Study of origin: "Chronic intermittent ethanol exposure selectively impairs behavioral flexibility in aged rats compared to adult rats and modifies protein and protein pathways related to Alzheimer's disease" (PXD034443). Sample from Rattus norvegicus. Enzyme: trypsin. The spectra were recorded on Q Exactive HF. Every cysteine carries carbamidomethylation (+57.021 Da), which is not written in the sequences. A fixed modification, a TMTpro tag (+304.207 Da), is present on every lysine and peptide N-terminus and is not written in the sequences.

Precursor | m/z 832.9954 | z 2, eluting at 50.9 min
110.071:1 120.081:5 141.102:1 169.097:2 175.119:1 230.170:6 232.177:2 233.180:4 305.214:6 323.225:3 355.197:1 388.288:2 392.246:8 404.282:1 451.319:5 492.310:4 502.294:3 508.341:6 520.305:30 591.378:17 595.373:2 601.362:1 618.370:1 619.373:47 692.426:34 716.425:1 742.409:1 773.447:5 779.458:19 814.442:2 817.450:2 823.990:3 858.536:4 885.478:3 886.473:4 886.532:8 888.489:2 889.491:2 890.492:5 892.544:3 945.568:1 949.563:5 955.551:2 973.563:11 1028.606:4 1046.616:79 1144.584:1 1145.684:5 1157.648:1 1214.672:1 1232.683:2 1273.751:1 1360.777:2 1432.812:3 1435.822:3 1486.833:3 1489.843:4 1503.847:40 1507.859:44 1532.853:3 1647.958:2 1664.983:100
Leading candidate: SQVPGLSPSGK
Probability: 99%
Other candidates: nothing close
Mods: only the fixed ones | Molecular formula: C61[13C]14H127N15[15N]4O22 | Matched intensity: 73% | Bonds covered: 10 of 10 | Protein: Hydroxyacid-oxoacid transhydrogenase, mitochondrial (Adhfe1, Q4QQW3) | Protein positions: 31-41 | Species: Rattus norvegicus | Cleavage: one end was not made by the enzyme
Matched peaks:
m/z 305.214: cleaved tag
m/z 355.197: int(PGLS)
m/z 392.246: b1
m/z 451.319: y1
m/z 492.310: a2
m/z 502.294: b2-H2O
m/z 508.341: y2
m/z 520.305: b2
m/z 591.378: a3
m/z 595.373: y3
m/z 601.362: b3-H2O
m/z 619.373: b3
m/z 692.426: y4
m/z 716.425: b4
m/z 773.447: b5
m/z 779.458: y5
m/z 823.990: precursor-H2O 2+
m/z 858.536: a6
m/z 886.532: b6
m/z 892.544: y6
m/z 945.568: a7
m/z 949.563: y7
m/z 955.551: b7-H2O
m/z 973.563: b7
m/z 1028.606: y8-H2O
m/z 1046.616: y8
m/z 1145.684: y9
m/z 1157.648: b9
m/z 1214.672: b10
m/z 1273.751: y10
m/z 1664.983: precursor